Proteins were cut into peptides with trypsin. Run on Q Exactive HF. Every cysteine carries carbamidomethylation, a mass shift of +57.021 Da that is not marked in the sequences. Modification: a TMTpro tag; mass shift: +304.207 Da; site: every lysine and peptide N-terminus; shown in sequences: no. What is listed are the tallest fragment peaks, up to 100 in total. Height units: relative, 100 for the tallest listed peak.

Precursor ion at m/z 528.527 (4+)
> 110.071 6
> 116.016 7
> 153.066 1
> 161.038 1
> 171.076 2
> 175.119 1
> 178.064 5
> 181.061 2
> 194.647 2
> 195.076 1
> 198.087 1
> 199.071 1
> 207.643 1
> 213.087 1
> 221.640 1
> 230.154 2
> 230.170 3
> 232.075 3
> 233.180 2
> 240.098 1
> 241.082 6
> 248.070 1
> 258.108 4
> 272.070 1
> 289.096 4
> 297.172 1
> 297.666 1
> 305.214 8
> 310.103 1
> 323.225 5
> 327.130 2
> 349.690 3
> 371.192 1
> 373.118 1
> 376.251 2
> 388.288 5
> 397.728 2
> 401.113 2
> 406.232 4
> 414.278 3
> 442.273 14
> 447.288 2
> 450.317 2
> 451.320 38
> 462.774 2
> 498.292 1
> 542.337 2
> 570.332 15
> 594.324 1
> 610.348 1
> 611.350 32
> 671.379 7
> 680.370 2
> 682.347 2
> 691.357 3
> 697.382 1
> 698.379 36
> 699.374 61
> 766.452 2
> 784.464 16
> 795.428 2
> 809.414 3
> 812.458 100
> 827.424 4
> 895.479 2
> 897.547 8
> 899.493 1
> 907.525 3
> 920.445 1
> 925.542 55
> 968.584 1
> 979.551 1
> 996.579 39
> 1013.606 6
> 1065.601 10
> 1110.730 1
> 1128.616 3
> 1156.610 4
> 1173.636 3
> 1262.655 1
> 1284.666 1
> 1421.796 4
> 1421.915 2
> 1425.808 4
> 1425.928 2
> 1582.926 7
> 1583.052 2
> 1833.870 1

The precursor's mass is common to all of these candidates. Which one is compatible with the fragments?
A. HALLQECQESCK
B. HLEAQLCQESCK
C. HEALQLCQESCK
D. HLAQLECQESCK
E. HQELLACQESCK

E, that is, HQELLACQESCK. Count of matched b and y ions: 10 for A, 10 for B, 10 for C, 10 for D and 13 for E.

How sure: very high
Fragment ions:
y1 +K 451.32
y2 +C 611.35
y3 +S 698.38
y4 +E 827.42
b1 +H 442.27
b1^2 221.64
b2 +Q 570.33
b3 +E 699.37
b4 +L 812.46
b5 +L 925.54
b6 +A 996.58
b7 +C 1156.61
b8 +Q 1284.67
y2-NH3 594.32
y2-NH3^2 297.67
y3-H2O 680.37
y4-H2O 809.41
b3-NH3 682.35
b4-NH3 795.43
b4-H2O^2 397.73
b5-H2O 907.53
b6-NH3 979.55
a1 414.28
a2 542.34
a3 671.38
a4 784.46
a5 897.55
a6 968.58
a7 1128.62
internal AC 232.08
internal QE-H2O 240.10
internal SC 248.07
internal QE 258.11
internal CQ 289.10
internal QEL 371.19
H immonium 110.07
intact tag 305.21